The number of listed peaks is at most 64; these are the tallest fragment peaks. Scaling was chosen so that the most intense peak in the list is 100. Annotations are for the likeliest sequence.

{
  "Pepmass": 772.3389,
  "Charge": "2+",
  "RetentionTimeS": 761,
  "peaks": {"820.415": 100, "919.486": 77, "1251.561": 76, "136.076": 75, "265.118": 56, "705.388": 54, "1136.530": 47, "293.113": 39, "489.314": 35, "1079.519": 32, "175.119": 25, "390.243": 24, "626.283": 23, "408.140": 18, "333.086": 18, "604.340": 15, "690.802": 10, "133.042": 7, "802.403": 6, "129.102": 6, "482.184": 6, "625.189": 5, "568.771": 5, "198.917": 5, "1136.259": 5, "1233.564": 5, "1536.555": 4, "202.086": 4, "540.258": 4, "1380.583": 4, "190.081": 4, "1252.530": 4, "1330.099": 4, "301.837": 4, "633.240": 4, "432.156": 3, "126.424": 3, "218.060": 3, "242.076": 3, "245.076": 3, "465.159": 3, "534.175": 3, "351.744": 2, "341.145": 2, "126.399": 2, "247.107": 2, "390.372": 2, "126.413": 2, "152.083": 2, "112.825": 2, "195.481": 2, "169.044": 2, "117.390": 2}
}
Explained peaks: 820.415 [y7+] | 919.486 [y8+] | 1251.561 [y11+] | 136.076 [Imm-Y] | 265.118 [a2+] | 705.388 [y6+] | 1136.530 [y10+] | 293.113 [b2+] | 489.314 [y4+] | 1079.519 [y9+] | 175.119 [y1+] | 390.243 [y3+] | 626.283 [y11++] | 408.140 [b3+] | 333.086 [internal DGC(+57.02)] | 604.340 [y5+] | 690.802 [y12++] | 133.042 [Imm-C(cam)] | 802.403 [y7-H2O+] | 625.189 [b5+] | 568.771 [y10++] | 1233.564 [y11-H2O+] | 540.258 [y9++] | 1380.583 [y12+] | 432.156 [internal DGC(+57.02)V] | 218.060 [internal GC(+57.02)] | 245.076 [internal ED] | 465.159 [b4+]
Rank 1: YEDGC(+57.02)VDTDVSKR
ID confidence: 0.99
Modifications: carbamidomethylation on C5
Formula: C62H98N18O26S
Theoretical neutral mass: 1542.6620 Da
Mass error: +0.8 ppm
Backbone bonds with an ion: 11 of 12
Organism: Sordaria macrospora
Residues whose order the peaks leave open: S11-K12

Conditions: The sample originates from Sordaria macrospora. Conditions of this sample: strain: R19027 (wild type); genotype: wild type; genome: PRJNA391581; material: mycelium; time: 7 days; medium: BMM liquid medium; method: trypsin digestion, pH 8. The digest was prepared with trypsin.